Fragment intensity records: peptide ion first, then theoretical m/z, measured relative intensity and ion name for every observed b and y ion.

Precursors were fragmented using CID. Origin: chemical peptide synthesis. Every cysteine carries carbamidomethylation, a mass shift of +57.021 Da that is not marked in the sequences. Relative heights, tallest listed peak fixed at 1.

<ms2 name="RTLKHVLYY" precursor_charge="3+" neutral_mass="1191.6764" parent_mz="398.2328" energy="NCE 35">
<productMz>182.081 186.124 250.171 258.156 318.701 345.145 368.235 371.240 411.729 424.777 458.229 468.271 499.335 506.309 518.795 557.297 636.394 694.356 822.451 935.535</productMz>
<y>0.29 0.01 0.01 0.01 0.01 0.09 0.05 0.02 0.01 0.16 0.01 0.01 0.01 1.00 0.02 0.10 0.01 0.01 0.01 0.01</y>
<annotation>"y1+" "b3++" "b4++" "b2+" "b5++" "y2+" "b6++" "b3+" "y6++" "b7++" "y3+" "y7++" "b4+" "b8++" "y8++" "y4+" "b5+" "y5+" "y6+" "y7+"</annotation>
</ms2>

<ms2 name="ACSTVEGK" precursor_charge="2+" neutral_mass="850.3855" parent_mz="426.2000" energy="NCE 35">
<productMz>147.113 204.134 232.075 267.150 310.666 319.107 333.177 390.681 420.155 432.245 519.223 533.293 620.325 648.266 705.287 780.356</productMz>
<y>0.03 0.14 0.31 0.01 0.01 0.04 0.07 0.20 0.03 0.02 0.03 0.11 1.00 0.05 0.02 0.02</y>
<annotation>"y1+" "y2+" "b2+" "y5++" "y6++" "b3+" "y3+" "y7++" "b4+" "y4+" "b5+" "y5+" "y6+" "b6+" "b7+" "y7+"</annotation>
</ms2>

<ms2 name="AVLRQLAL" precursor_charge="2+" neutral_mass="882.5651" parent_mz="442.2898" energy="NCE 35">
<productMz>132.102 171.113 203.139 220.653 284.197 316.223 341.224 357.237 376.742 406.771 568.357 600.383 681.441 713.467 752.478</productMz>
<y>0.11 0.08 0.27 0.01 0.02 0.02 0.07 0.05 1.00 0.02 0.04 0.07 0.51 0.30 0.71</y>
<annotation>"y1+" "b2+" "y2+" "b4++" "b3+" "y3+" "b6++" "y6++" "b7++" "y7++" "b5+" "y5+" "b6+" "y6+" "b7+"</annotation>
</ms2>

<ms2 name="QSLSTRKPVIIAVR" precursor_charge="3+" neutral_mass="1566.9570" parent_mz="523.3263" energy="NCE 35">
<productMz>173.116 175.119 216.098 274.187 286.200 329.182 335.734 337.185 345.224 384.261 401.233 416.214 448.308 449.759 458.309 499.293 555.835 571.393 576.882 612.377 620.398 647.896 670.461 673.363 676.940 697.430 720.456 767.514 801.458 895.609 898.510 1051.710 1152.758</productMz>
<y>0.04 0.14 0.11 0.07 0.05 0.09 0.04 0.01 0.21 0.50 0.09 0.06 0.11 0.17 0.61 0.21 0.08 0.75 0.15 0.07 0.63 0.11 0.28 0.05 1.00 0.25 0.28 0.34 0.14 0.02 0.10 0.01 0.01</y>
<annotation>"y3++" "y1+" "b2+" "y2+" "y5++" "b3+" "y6++" "b6++" "y3+" "y7++" "b7++" "b4+" "y8++" "b8++" "y4+" "b9++" "b10++" "y5+" "y10++" "b11++" "y11++" "b12++" "y6+" "b6+" "y12++" "b13++" "y13++" "y7+" "b7+" "y8+" "b8+" "y9+" "y10+"</annotation>
</ms2>

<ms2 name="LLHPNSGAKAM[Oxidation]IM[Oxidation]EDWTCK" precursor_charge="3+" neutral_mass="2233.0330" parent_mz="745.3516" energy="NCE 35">
<productMz>227.175 231.147 288.169 307.143 355.152 360.195 364.234 408.191 419.674 461.287 493.191 495.280 549.733 575.330 594.270 623.251 625.340 658.770 662.362 709.297 758.336 763.379 786.846 790.421 820.892 830.362 838.340 887.384 913.932 918.516 935.910 964.456 985.375 989.553 1004.440 1060.982 1098.459 1136.588 1245.495 1249.672 1316.532 1396.708 1444.627 1773.760</productMz>
<y>0.01 0.01 0.01 0.02 0.01 0.01 0.20 0.01 0.01 0.01 0.01 0.01 0.01 0.01 0.09 0.01 0.03 0.02 0.01 0.13 0.01 0.01 0.02 0.03 0.05 0.03 0.03 0.08 0.02 0.03 1.00 0.02 0.04 0.01 0.05 0.01 0.02 0.01 0.01 0.01 0.01 0.01 0.01 0.01</y>
<annotation>"b2+" "b4++" "b5++" "y2+" "y5++" "b7++" "b3+" "y3+" "y6++" "b4+" "y7++" "b10++" "y8++" "b5+" "y4+" "y9++" "b12++" "y10++" "b6+" "y5+" "y12++" "b14++" "y13++" "b8+" "b15++" "y14++" "y6+" "y15++" "b16++" "b9+" "y16++" "b17++" "y7+" "b10+" "y17++" "y18++" "y8+" "b11+" "y9+" "b12+" "y10+" "b13+" "y11+" "y15+"</annotation>
</ms2>

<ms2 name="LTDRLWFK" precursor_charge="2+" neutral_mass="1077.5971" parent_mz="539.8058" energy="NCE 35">
<productMz>215.139 294.181 300.179 330.166 375.227 393.219 432.740 466.753 480.261 483.264 486.267 593.345 599.351 749.446 785.430 864.473 932.499 965.520</productMz>
<y>0.04 0.30 0.02 0.02 0.28 0.06 0.08 0.10 0.12 0.37 0.09 0.05 0.15 0.16 0.81 0.18 1.00 0.09</y>
<annotation>"b2+" "y2+" "b5++" "b3+" "y5++" "b6++" "y6++" "b7++" "y3+" "y7++" "b4+" "y4+" "b5+" "y5+" "b6+" "y6+" "b7+" "y7+"</annotation>
</ms2>

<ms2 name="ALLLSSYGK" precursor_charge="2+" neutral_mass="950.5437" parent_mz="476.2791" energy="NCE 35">
<productMz>147.113 185.128 204.134 227.618 271.134 298.213 367.198 384.219 411.297 440.761 454.230 498.329 541.262 585.361 654.346 748.424 767.430 805.445 880.514</productMz>
<y>0.02 0.31 0.03 0.02 0.01 0.45 0.06 0.24 0.43 0.04 0.24 0.13 0.88 0.03 0.61 0.03 1.00 0.02 0.01</y>
<annotation>"y1+" "b2+" "y2+" "y4++" "y5++" "b3+" "y3+" "y7++" "b4+" "y8++" "y4+" "b5+" "y5+" "b6+" "y6+" "b7+" "y7+" "b8+" "y8+"</annotation>
</ms2>